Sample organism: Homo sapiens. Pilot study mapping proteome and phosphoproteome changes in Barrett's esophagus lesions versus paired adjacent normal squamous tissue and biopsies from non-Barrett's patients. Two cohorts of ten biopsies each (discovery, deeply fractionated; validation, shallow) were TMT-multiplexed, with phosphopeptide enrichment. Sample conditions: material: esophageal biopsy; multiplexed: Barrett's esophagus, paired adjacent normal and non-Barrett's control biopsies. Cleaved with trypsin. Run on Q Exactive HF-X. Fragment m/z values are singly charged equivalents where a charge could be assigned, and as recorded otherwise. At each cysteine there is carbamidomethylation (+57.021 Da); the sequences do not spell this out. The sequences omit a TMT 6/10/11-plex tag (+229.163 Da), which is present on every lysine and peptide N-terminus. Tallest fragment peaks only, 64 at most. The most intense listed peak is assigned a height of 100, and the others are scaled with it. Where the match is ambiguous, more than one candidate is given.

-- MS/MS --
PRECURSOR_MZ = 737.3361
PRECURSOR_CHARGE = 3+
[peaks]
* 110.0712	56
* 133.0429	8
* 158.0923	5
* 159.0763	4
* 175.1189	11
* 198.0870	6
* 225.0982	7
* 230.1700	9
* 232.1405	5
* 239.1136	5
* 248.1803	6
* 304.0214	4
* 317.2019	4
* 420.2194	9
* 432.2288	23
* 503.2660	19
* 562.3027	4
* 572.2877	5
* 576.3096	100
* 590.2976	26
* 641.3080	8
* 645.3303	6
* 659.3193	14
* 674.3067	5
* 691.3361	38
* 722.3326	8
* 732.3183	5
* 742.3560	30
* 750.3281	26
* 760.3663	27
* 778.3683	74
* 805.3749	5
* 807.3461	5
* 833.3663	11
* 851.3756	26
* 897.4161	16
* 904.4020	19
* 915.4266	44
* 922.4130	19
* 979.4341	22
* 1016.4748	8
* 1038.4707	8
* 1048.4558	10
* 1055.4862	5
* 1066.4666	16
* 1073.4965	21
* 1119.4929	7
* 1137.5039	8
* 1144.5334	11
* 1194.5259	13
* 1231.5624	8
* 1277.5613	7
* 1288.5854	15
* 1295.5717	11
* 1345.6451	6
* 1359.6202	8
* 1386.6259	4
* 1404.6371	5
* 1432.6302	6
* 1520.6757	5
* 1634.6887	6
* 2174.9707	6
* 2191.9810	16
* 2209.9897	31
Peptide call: SDASCTAGSAGTHSN(deam)GVSTGR
ID confidence: 0.99
Next best: none
Modifications: deamidation on N15 | Chemical formula: C82[13C]4H141N28[15N]O37S | Theoretical neutral mass: 2208.9868 Da | Matched intensity: 85% | Cleavages seen: 18 of 20 | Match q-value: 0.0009 | Neutral mass: 2208.986 Da
What each peak is:
- 110.0712: imm H
- 133.0429: imm C(cam)
- 158.0923: y1-NH3
- 159.0763: int AS
- 175.1189: y1
- 225.0982: int HS
- 230.1700: cleaved tag
- 232.1405: y2
- 239.1136: int TH
- 317.2019: b1
- 420.2194: y4
- 432.2288: b2
- 503.2660: b3
- 562.3027: a4
- 572.2877: b4-H2O
- 576.3096: y6
- 590.2976: b4
- 674.3067: y7-NH3
- 691.3361: y7
- 722.3326: y16-NH3++
- 732.3183: b5-H2O
- 750.3281: b5
- 778.3683: y8
- 833.3663: b6-H2O
- 851.3756: b6
- 897.4161: y9-H2O
- 904.4020: b7-H2O
- 915.4266: y9
- 922.4130: b7
- 979.4341: b8
- 1016.4748: y10
- 1038.4707: a9
- 1048.4558: b9-H2O
- 1055.4862: y11-H2O
- 1066.4666: b9
- 1073.4965: y11
- 1119.4929: b10-H2O
- 1137.5039: b10
- 1144.5334: y12
- 1194.5259: b11
- 1231.5624: y13
- 1277.5613: b12-H2O
- 1288.5854: y14
- 1295.5717: b12
- 1359.6202: y15
- 1404.6371: a13
- 1432.6302: b13
- 1634.6887: b15
- 2209.9897: prec